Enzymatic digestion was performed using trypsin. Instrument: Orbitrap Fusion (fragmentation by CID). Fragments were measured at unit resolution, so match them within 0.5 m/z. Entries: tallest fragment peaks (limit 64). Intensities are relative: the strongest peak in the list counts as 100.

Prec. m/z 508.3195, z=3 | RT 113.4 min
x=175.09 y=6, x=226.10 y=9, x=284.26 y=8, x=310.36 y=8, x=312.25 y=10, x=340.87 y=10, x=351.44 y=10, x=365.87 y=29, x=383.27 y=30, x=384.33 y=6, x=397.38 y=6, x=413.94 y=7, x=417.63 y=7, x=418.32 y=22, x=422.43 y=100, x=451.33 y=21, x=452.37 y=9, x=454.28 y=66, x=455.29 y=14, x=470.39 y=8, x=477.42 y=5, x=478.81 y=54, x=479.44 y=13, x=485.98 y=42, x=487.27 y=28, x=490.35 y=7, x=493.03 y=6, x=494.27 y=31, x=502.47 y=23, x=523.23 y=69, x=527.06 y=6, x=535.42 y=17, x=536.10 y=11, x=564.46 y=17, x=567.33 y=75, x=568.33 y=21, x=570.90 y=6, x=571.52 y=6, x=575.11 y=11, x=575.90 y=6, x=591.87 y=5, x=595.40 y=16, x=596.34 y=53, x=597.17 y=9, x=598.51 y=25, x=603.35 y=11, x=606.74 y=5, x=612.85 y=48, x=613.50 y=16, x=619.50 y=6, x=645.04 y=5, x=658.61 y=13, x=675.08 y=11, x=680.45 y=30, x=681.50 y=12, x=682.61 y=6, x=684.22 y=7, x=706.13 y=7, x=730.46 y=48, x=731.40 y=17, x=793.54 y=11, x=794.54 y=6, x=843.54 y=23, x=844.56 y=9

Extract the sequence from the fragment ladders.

The neutral mass calculated from the precursor m/z 508.3195 and charge 3+ is 1521.937 Da.

y ions: C-terminus first, starting mass water plus a proton (19.018):
y1 175.09: +156.07 = R
y2 312.25: +137.16 = H
y3 383.27: +71.02 = A
y4 454.28: +71.01 = A
y5 567.33: +113.05 = L/I
y6 680.45: +113.12 = L/I
y7 793.54: +113.09 = L/I
The last y ion falls 729.40 short of MH+, which corresponds to a gap (residues unknown)

b series, N-terminal residue first, counted from a proton (1.007):
b1 418.32: +417.31 = L/I with the terminal +304.21
b 730.46: +312.14 = a gap consistent with R + R
b 843.54: +113.08 = L/I

Reading, N- to C-terminus: [TMTpro]-L{312.14}LLLAAHR (unresolved stretches are given as masses). L stands for leucine or isoleucine, which have the same mass.

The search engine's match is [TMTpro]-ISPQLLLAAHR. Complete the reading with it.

SPQ accounts for the 312.14 gap (calc. 312.143).
The peptide's calculated mass is 1521.932 Da.

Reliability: 0.99
Ion assignments: 175.09 (y1 +R), 312.25 (y2 +H), 383.27 (y3 +A), 454.28 (y4 +A), 567.33 (y5 +L), 284.26 (y5^2), 680.45 (y6 +L), 340.87 (y6^2), 793.54 (y7 +L), 397.38 (y7^2), 418.32 (b1 +[TMTpro]-I), 730.46 (b4 +SPQ), 843.54 (b5 +L), 422.43 (b5^2), 478.81 (b6^2 +L), 535.42 (b7^2 +L), 570.90 (b8^2 +A), 675.08 (b10^2 +AH), 487.27 (b2-H2O), 477.42 (a2), 502.47 (prec-H2O^3), 384.33 (y3 13C), 455.29 (y4 13C), 568.33 (y5 13C), 681.50 (y6 13C), 731.40 (b4 13C), 794.54 (y7 13C), 844.56 (b5 13C)